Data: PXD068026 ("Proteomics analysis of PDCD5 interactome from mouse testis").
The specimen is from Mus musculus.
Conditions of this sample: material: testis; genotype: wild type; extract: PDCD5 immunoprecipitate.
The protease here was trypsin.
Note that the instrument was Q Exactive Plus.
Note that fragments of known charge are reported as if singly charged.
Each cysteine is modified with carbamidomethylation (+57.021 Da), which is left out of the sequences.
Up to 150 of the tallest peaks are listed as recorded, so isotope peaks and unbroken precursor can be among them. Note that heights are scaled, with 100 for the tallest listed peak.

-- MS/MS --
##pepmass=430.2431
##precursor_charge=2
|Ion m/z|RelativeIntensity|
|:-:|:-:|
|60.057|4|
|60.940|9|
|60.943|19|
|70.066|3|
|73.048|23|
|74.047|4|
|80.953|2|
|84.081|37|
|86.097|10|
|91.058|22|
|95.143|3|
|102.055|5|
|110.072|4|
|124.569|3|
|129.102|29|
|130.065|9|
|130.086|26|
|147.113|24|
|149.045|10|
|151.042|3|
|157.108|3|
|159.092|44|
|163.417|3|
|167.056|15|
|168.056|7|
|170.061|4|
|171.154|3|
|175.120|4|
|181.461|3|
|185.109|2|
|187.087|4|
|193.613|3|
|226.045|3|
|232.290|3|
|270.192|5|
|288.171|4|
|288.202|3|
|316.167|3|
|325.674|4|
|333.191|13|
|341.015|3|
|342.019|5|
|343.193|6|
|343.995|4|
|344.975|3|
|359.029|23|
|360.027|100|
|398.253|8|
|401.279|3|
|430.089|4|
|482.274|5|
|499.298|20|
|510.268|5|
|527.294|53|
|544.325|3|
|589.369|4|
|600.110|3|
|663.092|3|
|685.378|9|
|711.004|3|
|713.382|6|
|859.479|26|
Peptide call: RLGAEWK
Assignment confidence: probable
Lower-ranked matches: none found
PTMs: none
Chemical formula: C39H62N12O10
Theoretical neutral mass: 858.4712 Da
Error: +0.5 ppm
Matched intensity: 48%
Backbone bonds with an ion: 4 of 6
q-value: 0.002
Precursor neutral mass: 858.472 Da
Order taken from the database: R1-L2, G3-A4
Peak annotations: 84.081 is K-NH3 immonium, 86.097 is L/I immonium, 102.055 is E immonium, 129.102 is y1-H2O, 130.086 is y1-NH3, 147.113 is y1, 159.092 is W immonium, 270.192 is b2, 316.167 is y2-NH3, 333.191 is y2, 343.193 is y6-H2O^2, 398.253 is b4, 499.298 is a5, 510.268 is b5-NH3, 527.294 is b5, 685.378 is y6-H2O, 713.382 is b6, 859.479 is precursor